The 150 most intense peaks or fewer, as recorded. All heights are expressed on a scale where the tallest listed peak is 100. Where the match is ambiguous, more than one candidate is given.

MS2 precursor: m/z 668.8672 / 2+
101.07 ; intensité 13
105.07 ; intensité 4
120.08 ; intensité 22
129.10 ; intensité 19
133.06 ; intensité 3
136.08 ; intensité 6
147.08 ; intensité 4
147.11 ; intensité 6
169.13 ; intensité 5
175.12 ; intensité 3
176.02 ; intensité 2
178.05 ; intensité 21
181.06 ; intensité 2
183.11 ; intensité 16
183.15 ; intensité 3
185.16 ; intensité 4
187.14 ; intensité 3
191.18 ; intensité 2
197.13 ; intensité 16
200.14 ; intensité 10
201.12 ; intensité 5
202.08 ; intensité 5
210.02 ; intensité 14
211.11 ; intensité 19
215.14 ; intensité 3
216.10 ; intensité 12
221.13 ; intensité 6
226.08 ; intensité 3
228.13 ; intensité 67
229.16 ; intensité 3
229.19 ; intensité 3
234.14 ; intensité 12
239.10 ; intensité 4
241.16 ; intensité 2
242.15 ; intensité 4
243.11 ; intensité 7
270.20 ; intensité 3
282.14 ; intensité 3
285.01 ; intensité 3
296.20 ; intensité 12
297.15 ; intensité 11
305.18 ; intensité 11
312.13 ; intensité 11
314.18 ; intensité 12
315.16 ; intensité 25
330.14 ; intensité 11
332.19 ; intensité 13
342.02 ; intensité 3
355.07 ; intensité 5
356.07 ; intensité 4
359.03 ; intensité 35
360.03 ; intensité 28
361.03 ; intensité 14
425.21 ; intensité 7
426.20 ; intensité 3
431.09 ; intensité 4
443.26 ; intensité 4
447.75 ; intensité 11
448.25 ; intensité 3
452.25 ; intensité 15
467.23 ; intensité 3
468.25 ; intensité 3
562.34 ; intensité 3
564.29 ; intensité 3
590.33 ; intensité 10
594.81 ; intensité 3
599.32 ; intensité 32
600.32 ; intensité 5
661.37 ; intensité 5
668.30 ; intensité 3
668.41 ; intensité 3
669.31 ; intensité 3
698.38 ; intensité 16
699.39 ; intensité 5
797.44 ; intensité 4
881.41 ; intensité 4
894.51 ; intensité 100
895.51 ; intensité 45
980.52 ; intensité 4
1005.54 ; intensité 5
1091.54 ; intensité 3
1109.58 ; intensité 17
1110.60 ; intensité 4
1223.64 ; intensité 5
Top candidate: INSQPVVFFASK (very high)
Modified residues: none
Formula: C63H97N15O17
Error: +0.9 ppm
Backbone bonds with an ion: 11 of 11
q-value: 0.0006
Observed mass: 1335.720 Da
Order taken from the database: none
Ions assigned: 101.07 Q immonium | 120.08 F immonium | 129.10 y1-H2O | 147.11 y1 | 169.13 internal PV-CO | 197.13 internal PV | 200.14 a2 | 202.08 internal NS | 211.11 b2-NH3 | 216.10 internal SQ | 228.13 b2 | 234.14 y2 | 296.20 internal PVV | 297.15 b3-H2O | 305.18 y3 | 312.13 internal NSQ-H2O | 315.16 b3 | 330.14 internal NSQ | 425.21 b4-H2O | 426.20 b4-NH3 | 443.26 internal PVVF | 447.75 y8++ | 448.25 y8++ M+1 | 452.25 y4 | 590.33 internal PVVFF | 599.32 y5 | 600.32 y5 M+1 | 661.37 internal PVVFFA | 698.38 y6 | 699.39 y6 M+1 | 797.44 y7 | 894.51 y8 | 895.51 y8 M+1 | 1005.54 y9-NH3 | 1109.58 y10 | 1223.64 y11

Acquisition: Species in the dataset: Dictyostelium discoideum and Salmonella enterica subsp. enterica serovar Typhimurium str. 14028S. The proteins were cleaved with trypsin. MS instrument: Q Exactive | fragmentation: HCD.